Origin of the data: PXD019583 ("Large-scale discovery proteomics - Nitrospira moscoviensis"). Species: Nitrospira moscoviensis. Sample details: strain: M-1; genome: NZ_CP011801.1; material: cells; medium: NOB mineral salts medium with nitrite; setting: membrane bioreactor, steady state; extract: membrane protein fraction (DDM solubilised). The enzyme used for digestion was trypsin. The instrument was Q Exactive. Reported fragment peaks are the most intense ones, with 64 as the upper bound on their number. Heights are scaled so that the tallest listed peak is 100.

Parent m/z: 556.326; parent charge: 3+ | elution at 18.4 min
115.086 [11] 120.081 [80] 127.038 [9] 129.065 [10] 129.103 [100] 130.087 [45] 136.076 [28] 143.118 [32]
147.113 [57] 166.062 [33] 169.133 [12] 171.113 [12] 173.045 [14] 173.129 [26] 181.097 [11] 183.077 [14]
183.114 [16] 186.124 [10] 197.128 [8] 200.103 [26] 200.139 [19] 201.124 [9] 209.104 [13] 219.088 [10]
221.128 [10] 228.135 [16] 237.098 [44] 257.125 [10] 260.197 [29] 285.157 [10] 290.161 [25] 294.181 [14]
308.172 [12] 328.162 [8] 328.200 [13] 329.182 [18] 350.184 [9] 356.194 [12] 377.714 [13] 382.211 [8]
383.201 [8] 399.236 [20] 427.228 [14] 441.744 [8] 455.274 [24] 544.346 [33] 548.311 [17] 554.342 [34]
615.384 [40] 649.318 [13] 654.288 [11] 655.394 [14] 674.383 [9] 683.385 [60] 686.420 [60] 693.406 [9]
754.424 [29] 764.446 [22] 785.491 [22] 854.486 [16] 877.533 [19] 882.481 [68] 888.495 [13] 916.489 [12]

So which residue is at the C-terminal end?
Lysine, symbol K.

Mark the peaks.
147.113 (y1), 260.197 (y2), 544.346 (y6), 615.384 (y7), 686.420 (y8), 785.491 (y9), 455.274 (b4), 554.342 (b5), 683.385 (b6), 754.424 (b7), 377.714 (b7²⁺), 882.481 (b8), 441.744 (b8²⁺), 129.103 (y1-H2O), 130.087 (y1-NH3), 548.311 (y12-H2O²⁺), 120.081 (b2-NH3²⁺), 655.394 (a6), 854.486 (a8), 129.065 (internal AG), 143.118 (internal AV-CO), 171.113 (internal AV), 200.103 (internal QA), 200.139 (internal QV-CO), 228.135 (internal QV), 257.125 (internal AGAG), 285.157 (internal GAGV)

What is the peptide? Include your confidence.
VRQAVEAQVAAGAGVIK, 0.99

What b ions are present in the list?
b4, b5, b6, b7 and b8.

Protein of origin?
Putative Imidazolonepropionase (NITMOv2_1037, A0A0K2G946), residues 159 to 175.

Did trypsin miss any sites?
1: after R2.

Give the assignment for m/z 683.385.
At m/z 683.385: b6, corresponding to the first 6 residues (VRQAVE), charge 1+.